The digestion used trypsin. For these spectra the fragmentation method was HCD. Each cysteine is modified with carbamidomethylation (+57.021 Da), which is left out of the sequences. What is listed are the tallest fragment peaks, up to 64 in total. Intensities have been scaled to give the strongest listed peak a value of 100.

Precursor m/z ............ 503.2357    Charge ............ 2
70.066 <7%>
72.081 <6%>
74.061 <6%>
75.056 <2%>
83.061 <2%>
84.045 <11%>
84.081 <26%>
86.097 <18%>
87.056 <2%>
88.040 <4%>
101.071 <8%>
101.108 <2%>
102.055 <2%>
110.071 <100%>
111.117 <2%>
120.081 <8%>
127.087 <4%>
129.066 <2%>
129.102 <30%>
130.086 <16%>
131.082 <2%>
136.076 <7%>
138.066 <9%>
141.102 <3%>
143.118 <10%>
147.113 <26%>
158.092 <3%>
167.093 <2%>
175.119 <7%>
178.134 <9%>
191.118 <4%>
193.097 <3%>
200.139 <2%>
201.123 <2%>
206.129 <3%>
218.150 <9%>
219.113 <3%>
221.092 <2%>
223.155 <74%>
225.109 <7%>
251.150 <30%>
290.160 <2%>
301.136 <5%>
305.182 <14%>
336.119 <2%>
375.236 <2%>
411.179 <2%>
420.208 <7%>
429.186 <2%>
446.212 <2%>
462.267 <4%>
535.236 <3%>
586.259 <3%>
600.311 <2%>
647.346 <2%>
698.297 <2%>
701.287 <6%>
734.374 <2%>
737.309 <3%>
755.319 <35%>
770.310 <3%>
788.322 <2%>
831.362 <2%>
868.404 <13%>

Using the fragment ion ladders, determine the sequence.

With m/z 503.2357 and charge 2+, the precursor has a neutral mass of 1004.457 Da.

y ladder, read from the C-terminal end, beginning with water plus a proton (19.018):
y1 147.113: +128.095 = K
y2 218.150: +71.037 = A
y3 305.182: +87.032 = S
y4 420.208: +115.026 = D
y5 535.236: +115.028 = D
y6 698.297: +163.061 = Y
y7 755.319: +57.022 = G
y8 868.404: +113.085 = L/I
Intact peptide (MH+) less the final y ion: 137.06 = H

Reading from the N-terminal end, the b series starts at a proton (1.007):
b2 251.150: +250.143 = possibly H + L/I (order not shown)
b? 586.259: +335.109 = a gap that this step does not resolve
b? 701.287: +115.028 = D
b? 788.322: +87.035 = S
Subtracting water and the last b ion from MH+: 199.13 = possibly A + K (order not shown)

HIGYDDSAK matches; calculated mass 1004.456 Da. Note that the steps do not separate L from I.

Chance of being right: 99%
Fragment matches: 147.11 is y1, 218.15 is y2, 305.18 is y3, 420.21 is y4, 535.24 is y5, 698.30 is y6, 755.32 is y7, 868.40 is y8, 251.15 is b2, 586.26 is b5, 701.29 is b6, 788.32 is b7, 129.10 is y1-H2O, 130.09 is y1-NH3, 200.14 is y2-H2O, 201.12 is y2-NH3, 737.31 is y7-H2O, 290.16 is b3-H2O, 770.31 is b7-H2O, 223.16 is a2, 193.10 is int(GY-CO), 221.09 is int(GY), 336.12 is int(GYD), 84.08 is K-NH3 immonium, 86.10 is L/I immonium, 88.04 is D immonium, 101.11 is K immonium, 110.07 is H immonium, 136.08 is Y immonium